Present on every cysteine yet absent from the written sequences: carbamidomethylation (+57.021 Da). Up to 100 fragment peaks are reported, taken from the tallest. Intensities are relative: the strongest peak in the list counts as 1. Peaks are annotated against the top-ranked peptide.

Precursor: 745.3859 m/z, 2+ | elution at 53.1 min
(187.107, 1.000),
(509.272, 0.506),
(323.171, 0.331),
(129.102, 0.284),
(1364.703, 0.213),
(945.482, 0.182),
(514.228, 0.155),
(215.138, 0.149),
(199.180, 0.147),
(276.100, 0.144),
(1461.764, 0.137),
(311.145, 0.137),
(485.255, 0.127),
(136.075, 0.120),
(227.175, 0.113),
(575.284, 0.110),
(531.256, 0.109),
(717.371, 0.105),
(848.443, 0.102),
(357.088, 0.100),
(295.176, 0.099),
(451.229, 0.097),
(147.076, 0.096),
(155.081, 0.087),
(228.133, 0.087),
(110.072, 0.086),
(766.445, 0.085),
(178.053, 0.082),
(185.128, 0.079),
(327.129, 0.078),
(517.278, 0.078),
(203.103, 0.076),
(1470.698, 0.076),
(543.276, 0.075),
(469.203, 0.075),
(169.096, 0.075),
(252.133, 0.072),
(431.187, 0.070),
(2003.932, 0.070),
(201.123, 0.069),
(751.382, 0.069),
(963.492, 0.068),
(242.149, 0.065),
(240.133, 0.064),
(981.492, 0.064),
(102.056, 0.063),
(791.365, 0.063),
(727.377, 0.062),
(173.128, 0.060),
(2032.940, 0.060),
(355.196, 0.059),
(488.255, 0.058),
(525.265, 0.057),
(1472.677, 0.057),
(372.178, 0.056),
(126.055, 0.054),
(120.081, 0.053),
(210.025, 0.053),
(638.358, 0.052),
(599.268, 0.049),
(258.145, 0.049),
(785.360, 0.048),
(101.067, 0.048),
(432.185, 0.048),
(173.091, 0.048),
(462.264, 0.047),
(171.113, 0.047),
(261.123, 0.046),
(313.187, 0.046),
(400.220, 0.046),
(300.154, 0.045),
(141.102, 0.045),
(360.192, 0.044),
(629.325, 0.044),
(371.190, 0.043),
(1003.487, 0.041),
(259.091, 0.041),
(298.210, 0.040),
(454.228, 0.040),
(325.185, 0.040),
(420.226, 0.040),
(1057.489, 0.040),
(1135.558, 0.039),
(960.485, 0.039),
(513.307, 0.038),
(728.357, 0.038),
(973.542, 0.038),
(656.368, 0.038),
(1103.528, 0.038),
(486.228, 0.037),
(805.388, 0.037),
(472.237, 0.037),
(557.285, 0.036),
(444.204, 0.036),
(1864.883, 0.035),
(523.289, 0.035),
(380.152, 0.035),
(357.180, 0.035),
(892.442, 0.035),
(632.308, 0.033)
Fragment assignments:
- y2-H2O, 169.096
- b2, 185.128
- y2, 187.107
- y3-H2O, 240.133
- int(LAG), 242.149
- int(PGP), 252.133
- y3, 258.145
- b3, 298.210
- int(APGP), 323.171
- int(PGGD), 327.129
- y4, 355.196
- int(PGPAP), 420.226
- int(PGGDAA), 469.203
- y6, 509.272
- b6, 513.307
- y10-H2O, 805.388
- b11-H2O, 892.442
- b12-H2O, 963.492
- b12, 981.492
- b14, 1135.558
Match: ALLAGSPGGDAAPGPAPA [probable]
Modified residues: none | Bond coverage: 7 of 17 | Protein match: Y-box-binding protein 3 (Ybx3, Q9JKB3) | Residues: 47-64 | Protein's organism: Mus musculus | Stretches of unproven order: A1-L2, A4-S6, P7-A12, P13-G14, P17-A18

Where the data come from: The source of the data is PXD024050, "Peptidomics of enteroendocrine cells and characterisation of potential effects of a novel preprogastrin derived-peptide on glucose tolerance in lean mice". The sample derives from Mus musculus. Data were acquired on peptides that had not been treated with a protease. The instrument in this experiment was Q Exactive.